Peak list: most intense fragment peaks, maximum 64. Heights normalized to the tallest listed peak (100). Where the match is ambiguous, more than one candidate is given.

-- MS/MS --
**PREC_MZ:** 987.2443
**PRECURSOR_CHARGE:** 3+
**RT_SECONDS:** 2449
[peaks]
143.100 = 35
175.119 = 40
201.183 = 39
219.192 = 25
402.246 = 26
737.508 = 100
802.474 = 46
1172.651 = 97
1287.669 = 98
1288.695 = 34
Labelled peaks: 175.119 is y1 +R; 402.246 is y3 +LN; 802.474 is y7; 1172.651 is y11; 1287.669 is y12 +D; 737.508 is b1 +[+304.2054]-K[+304.2054]
Top hit: [+304.2054]-K[+304.2054]PLVIVAEDVDGEALSTLVLNR - 90%
Calculated monoisotopic mass: 2958.7215 Da | Precursor mass error: -3.5 ppm | Matched intensity: 75% | Precursor neutral mass: 2958.711 Da | Order taken from the database: P2-V10, G12-L15, S16-V19, L20-N21

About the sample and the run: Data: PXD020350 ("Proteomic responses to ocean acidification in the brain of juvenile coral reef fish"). Organism: Acanthochromis polyacanthus. Experimental condition: material: whole brain; time: juvenile, 5 weeks old; extract: protein, tryptic peptides, SCX fractionated; mixed channels: control and elevated CO2 (short-term, long-term, inter-generational) for sensitive and tolerant parental phenotypes. Digestion of the proteins employed trypsin. Run on Q Exactive HF.